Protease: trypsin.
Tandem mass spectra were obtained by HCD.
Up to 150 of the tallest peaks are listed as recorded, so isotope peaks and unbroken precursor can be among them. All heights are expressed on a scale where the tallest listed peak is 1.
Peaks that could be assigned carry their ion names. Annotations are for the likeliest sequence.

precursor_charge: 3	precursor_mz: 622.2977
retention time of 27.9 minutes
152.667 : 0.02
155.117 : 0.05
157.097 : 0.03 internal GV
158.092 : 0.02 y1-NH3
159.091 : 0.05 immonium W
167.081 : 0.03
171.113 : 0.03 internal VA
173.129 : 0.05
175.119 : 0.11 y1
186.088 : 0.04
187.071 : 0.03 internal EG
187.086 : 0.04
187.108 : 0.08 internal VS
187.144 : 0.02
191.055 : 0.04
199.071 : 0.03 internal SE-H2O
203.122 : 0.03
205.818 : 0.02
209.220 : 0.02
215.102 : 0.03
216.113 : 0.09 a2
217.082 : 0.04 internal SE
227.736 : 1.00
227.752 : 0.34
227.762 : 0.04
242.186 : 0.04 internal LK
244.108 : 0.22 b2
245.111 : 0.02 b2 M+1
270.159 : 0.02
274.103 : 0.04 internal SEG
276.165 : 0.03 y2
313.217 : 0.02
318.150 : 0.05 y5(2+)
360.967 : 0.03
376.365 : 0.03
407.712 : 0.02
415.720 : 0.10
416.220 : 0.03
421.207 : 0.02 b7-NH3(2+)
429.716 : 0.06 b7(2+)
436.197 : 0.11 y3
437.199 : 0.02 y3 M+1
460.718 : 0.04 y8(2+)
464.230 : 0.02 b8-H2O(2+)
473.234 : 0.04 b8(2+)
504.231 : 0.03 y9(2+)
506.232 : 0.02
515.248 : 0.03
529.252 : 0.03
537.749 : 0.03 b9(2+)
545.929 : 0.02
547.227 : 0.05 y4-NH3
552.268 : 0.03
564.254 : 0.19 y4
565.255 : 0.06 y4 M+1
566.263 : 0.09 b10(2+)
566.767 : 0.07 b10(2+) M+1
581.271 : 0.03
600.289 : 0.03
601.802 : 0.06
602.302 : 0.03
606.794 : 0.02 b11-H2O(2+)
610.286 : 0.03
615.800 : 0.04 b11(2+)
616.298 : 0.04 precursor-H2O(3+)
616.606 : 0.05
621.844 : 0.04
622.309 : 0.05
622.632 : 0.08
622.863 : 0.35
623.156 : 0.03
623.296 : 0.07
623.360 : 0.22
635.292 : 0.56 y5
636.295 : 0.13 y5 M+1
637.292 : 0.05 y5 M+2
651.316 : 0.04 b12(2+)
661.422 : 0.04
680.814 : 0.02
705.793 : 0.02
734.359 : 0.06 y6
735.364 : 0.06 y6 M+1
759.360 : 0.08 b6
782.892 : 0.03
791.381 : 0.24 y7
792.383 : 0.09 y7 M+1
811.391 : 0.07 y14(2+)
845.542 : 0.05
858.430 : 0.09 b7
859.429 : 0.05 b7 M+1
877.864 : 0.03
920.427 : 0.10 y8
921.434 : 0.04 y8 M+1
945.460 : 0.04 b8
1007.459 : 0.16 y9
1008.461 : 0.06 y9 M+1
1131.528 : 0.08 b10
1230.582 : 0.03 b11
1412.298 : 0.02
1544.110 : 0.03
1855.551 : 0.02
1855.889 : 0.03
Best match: GWLKC[+57.0215]NVSEGVAQC[+57.0215]TR, 0.99
Modified residues: carbamidomethylation on C5 and carbamidomethylation on C14 | Formula: C77H125N25O25S2 | Monoisotopic mass: 1863.8720 Da | Intensity explained: 52% | Backbone bonds with an ion: 11 of 15 | Observed mass: 1863.871 Da